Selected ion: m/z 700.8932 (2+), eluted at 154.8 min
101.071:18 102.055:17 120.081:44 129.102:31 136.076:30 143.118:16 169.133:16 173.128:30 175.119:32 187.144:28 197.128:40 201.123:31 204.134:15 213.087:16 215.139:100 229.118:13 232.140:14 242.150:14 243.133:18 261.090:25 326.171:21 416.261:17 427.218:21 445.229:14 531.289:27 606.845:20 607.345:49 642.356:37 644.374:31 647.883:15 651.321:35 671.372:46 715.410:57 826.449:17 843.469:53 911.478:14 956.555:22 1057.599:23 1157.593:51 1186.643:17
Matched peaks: imm. Q = 101.07 | imm. E = 102.06 | y(1)+ = 175.12 | a(2)+ = 187.14 | b(2)-H2O+ = 197.13 | ID-CO internal = 201.12 | b(2)+ = 215.14 | ID internal = 229.12 | y(2)+ = 232.14 | LQ internal = 242.15 | b(3)-H2O+ = 326.17 | y(4)+ = 416.26 | b(4)-H2O+ = 427.22 | b(4)+ = 445.23 | y(5)+ = 531.29 | y(6)+ = 644.37 | y(7)+ = 715.41 | y(8)-NH3+ = 826.45 | y(8)+ = 843.47 | y(9)+ = 956.56 | y(10)+ = 1057.60 | y(11)+ = 1186.64
Leading candidate: LTETLQAIDLAGR (prob. 0.99)
Calculated monoisotopic mass: 1399.7671 Da | Share of listed intensity explained: 55% | Neutral mass: 1399.772 Da | Order not shown by the fragments: L1-T2, L10-A11

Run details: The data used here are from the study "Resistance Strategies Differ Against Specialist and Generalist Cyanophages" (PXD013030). Proteolysis was carried out with trypsin. Data were collected with HCD fragmentation on Q Exactive.